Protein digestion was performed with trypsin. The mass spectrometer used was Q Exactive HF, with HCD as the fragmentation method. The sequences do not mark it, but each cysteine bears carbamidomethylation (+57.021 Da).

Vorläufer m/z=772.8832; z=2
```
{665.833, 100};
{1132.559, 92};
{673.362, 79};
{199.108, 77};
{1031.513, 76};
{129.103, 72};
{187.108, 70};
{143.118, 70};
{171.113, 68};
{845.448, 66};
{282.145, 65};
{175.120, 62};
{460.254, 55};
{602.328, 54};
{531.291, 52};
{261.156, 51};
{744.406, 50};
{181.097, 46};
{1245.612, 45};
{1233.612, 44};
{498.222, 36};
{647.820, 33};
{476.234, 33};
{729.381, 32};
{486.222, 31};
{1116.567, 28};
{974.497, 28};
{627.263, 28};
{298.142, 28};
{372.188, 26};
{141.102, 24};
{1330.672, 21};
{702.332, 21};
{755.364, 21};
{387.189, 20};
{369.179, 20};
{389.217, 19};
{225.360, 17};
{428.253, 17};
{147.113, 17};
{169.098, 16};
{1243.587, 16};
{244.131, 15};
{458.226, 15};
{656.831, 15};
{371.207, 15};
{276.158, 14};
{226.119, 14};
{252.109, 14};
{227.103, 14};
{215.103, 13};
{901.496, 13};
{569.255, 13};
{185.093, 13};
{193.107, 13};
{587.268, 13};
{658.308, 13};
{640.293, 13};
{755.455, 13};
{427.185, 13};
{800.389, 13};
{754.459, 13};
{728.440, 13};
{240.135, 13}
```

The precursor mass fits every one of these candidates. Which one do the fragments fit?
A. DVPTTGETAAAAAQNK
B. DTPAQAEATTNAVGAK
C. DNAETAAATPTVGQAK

It's A: DVPTTGETAAAAAQNK. Tally of matched b and y ions: 16 for A, 1 for B and 1 for C.

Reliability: near certain
Fragment assignments:
ion	m/z
y1-H2O+	129.103
y1+	147.113
internal-PT-CO	171.113
internal-PT-H2O	181.097
a2+	187.108
internal-PT	199.108
b2+	215.103
y2-NH3+	244.131
y2+	261.156
y3-H2O+	371.207
y3-NH3+	372.188
y3+	389.217
y4+	460.254
internal-PTTGE	486.222
y5+	531.291
internal-PTTGET	587.268
y6+	602.328
y14-H2O++	656.831
y14++	665.833
y7+	673.362
y8+	744.406
y9+	845.448
y10+	974.497
y11+	1031.513
y12+	1132.559
y13+	1233.612
y14+	1330.672